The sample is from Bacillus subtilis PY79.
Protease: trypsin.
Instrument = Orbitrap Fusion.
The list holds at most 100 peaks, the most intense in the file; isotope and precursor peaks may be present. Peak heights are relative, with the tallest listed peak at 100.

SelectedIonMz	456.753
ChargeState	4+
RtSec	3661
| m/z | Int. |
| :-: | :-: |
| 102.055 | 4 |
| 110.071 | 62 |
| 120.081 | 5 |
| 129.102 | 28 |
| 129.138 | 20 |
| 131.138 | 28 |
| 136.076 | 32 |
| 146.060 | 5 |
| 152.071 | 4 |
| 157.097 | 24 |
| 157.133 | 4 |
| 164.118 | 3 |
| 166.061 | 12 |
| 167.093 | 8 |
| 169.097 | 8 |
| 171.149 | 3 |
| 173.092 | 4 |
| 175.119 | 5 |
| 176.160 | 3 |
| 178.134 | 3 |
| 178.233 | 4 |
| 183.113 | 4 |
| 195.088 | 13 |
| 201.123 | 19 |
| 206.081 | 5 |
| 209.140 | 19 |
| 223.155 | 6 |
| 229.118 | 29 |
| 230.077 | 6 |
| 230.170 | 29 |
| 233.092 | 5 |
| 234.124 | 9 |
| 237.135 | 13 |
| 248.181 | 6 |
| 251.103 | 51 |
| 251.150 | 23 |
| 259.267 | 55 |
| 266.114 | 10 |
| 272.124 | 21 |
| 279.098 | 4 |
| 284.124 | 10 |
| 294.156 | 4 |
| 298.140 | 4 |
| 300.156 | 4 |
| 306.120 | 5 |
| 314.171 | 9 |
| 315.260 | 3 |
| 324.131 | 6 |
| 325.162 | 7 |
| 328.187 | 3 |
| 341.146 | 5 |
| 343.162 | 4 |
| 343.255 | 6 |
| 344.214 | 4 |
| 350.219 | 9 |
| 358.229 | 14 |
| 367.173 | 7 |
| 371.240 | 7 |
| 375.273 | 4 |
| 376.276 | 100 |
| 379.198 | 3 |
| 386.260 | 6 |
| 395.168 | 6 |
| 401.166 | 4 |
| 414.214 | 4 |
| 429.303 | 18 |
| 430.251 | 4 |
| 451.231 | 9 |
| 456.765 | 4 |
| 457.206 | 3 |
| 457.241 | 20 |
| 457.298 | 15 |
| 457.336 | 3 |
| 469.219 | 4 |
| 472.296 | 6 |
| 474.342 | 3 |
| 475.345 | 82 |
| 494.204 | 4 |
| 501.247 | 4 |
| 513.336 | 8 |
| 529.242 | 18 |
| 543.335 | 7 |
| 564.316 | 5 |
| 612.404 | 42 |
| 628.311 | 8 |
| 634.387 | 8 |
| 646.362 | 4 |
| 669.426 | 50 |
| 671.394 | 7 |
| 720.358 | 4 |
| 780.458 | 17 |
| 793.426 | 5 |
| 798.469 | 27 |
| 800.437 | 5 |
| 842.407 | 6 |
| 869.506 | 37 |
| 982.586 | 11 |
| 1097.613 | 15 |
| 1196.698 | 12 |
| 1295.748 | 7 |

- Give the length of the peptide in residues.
  14 residues.

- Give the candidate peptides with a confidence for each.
  DYIHVVDLAEGHVK[TMT6plex]
Probability: 0.99
Alternative assignments: none in contention

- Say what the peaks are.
  * 376.276 = y1
* 475.345 = y2
* 612.404 = y3
* 669.426 = y4
* 798.469 = y5
* 869.506 = y6
* 982.586 = y7
* 1097.613 = y8
* 1295.748 = y10
* 279.098 = b2
* 529.242 = b4
* 628.311 = b5
* 842.407 = b7
* 457.336 = y2-H2O
* 780.458 = y5-H2O
* 251.103 = a2
* 501.247 = a4
* 167.093 = int GH-CO
* 195.088 = int GH
* 201.123 = int DL-CO
* 209.140 = int HV-CO
* 223.155 = int IH-CO
* 229.118 = int DL
* 237.135 = int HV
* 251.150 = int IH
* 294.156 = int GHV
* 300.156 = int DLA
* 306.120 = int EGH-H2O
* 314.171 = int VVD
* 324.131 = int EGH
* 328.187 = int VDL
* 350.219 = int IHV
* 395.168 = int AEGH
* 414.214 = int YIH
* 451.231 = int HVVD
* 102.055 = imm. E
* 110.071 = imm. H
* 136.076 = imm. Y
* 230.170 = intact tag
* 129.138 = tag reporter
* 131.138 = tag reporter

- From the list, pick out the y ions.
  y1, y2, y3, y4, y5, y6, y7, y8 and y10.